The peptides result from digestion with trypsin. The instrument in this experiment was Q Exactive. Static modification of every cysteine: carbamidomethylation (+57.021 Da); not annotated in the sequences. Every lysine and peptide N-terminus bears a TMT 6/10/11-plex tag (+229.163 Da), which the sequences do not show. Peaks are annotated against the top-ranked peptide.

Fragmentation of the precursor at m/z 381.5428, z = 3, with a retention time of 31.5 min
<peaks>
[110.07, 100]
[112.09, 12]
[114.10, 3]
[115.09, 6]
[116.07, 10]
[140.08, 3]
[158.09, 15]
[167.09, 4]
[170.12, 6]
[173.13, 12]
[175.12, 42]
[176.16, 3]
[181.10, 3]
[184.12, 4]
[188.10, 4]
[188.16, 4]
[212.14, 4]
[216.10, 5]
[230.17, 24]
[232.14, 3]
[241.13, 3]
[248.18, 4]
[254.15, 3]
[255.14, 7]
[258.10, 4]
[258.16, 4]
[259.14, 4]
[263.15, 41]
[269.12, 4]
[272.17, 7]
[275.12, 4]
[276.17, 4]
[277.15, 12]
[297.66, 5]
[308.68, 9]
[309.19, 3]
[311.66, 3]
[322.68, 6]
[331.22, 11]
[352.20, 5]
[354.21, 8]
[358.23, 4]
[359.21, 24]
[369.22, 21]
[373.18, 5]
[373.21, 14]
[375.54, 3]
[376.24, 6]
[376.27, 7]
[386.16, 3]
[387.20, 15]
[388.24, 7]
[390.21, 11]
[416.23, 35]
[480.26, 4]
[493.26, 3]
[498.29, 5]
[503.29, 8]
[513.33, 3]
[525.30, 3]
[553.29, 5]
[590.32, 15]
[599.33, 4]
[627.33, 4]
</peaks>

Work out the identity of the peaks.
110.07 [imm. H], 112.09 [imm. R-NH3], 158.09 [y(1)-NH3], 175.12 [y(1)], 188.10 [int NT-CO], 216.10 [int NT], 230.17 [tag ion], 259.14 [y(2)-NH3], 276.17 [y(2)], 277.15 [b(3)++], 311.66 [b(4)-H2O++], 331.22 [a(1)], 359.21 [b(1)], 373.18 [y(3)-NH3], 375.54 [p-H2O+++], 388.24 [a(2)], 390.21 [y(3)], 416.23 [b(2)], 503.29 [y(4)], 525.30 [a(3)], 553.29 [b(3)], 590.32 [y(5)]

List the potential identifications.
EGHSINTR
Confidence: 99%

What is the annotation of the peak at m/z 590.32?
m/z 590.32 = y(5); the last 5 residues (SINTR), charge 1+.